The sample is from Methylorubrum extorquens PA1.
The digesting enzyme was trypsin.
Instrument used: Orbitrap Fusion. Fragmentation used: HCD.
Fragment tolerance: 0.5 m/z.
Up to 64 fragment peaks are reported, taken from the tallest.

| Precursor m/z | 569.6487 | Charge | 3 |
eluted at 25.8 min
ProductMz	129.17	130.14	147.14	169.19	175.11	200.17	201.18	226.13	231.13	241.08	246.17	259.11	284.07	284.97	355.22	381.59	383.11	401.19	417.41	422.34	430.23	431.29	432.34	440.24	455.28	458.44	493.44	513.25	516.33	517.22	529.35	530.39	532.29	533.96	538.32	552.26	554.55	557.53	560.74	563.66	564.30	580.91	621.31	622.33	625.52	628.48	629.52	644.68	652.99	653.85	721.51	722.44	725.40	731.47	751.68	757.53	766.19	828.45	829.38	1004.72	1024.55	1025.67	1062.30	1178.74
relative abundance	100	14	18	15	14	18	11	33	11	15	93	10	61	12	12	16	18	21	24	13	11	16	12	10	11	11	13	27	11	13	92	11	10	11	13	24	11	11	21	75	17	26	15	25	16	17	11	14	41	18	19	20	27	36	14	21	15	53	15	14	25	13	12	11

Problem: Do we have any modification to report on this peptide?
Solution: No.

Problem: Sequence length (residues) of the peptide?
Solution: Its length is 16 residues.

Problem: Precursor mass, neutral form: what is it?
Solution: It is 1705.924 Da, since (m/z − 1.00728) × 3 gives that value.

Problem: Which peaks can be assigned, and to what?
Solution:
y1: 147.14
y2: 246.17
y5: 529.35
y6: 628.48
y7: 757.53
y8: 828.45
y10: 1024.55
y12++: 625.52
y14++: 725.40
b2: 259.11
b11: 1178.74
b14++: 731.47
y1-H2O: 129.17
b2-H2O: 241.08
b8-H2O++: 431.29
b11-H2O++: 580.91
b14-H2O++: 722.44
a2: 231.13
a4: 430.23
b4-H2O or b8++: 440.24
p-H2O+++: 563.66
y5 isotope: 530.39
y8 isotope: 829.38
y10 isotope: 1025.67

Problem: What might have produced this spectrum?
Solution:
1. EEAKPKPVAEVPADVK (prob. 0.99)

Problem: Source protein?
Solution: Large-conductance mechanosensitive channel (mscL, A9W5W6), residues 112 to 127.

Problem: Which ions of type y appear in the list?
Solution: y1, y2, y5, y6, y7, y8, y10, y12 and y14.

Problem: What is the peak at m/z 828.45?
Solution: The peak at m/z 828.45 is y8: the last 8 residues (AEVPADVK), charge 1+.

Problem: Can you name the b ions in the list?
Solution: b2, b11 and b14.